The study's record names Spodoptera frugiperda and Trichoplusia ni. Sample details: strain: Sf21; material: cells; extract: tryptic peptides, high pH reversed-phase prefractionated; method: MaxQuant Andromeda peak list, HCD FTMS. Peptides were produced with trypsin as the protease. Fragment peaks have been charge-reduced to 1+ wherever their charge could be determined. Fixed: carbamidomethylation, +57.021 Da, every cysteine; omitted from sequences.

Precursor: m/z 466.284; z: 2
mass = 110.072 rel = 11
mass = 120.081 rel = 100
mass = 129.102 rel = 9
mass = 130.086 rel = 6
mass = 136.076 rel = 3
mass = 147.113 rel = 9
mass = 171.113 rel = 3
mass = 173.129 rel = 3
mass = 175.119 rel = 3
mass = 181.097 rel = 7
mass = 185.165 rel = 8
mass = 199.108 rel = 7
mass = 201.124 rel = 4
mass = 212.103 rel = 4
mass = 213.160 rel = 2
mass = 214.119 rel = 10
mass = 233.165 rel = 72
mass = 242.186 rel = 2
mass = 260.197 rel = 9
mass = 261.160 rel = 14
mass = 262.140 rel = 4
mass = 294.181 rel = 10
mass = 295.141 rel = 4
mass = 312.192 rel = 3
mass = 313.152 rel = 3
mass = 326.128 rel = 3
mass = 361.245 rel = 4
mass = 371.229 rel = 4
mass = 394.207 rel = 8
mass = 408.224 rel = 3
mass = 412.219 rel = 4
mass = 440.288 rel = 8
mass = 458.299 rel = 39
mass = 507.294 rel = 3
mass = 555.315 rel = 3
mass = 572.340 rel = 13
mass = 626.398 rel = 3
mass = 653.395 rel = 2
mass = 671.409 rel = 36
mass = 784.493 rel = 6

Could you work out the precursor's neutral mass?
Neutral mass: 930.553 Da; formula: (m/z − 1.00728) × 2.

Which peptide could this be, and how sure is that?
FIVNPTLK
How sure: 85%
Also possible: FLVNPTLK (10%)
The I/L forms fit the peaks equally well.

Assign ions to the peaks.
120.081 imm F, 129.102 y1-H2O, 130.086 y1-NH3, 147.113 y1, 171.113 int. PT-CO, 181.097 int. PT-H2O, 185.165 int. IV-CO, 199.108 int. PT, 212.103 int. NP, 213.160 int. IV, 214.119 int. VN, 233.165 a2, 242.186 y2-H2O, 260.197 y2, 261.160 b2, 294.181 int. PTL-H2O, 295.141 int. NPT-H2O, 312.192 int. PTL, 313.152 int. NPT, 361.245 y3, 412.219 int. VNPT, 440.288 y4-H2O, 458.299 y4, 555.315 y5-NH3, 572.340 y5, 653.395 y6-H2O, 671.409 y6, 784.493 y7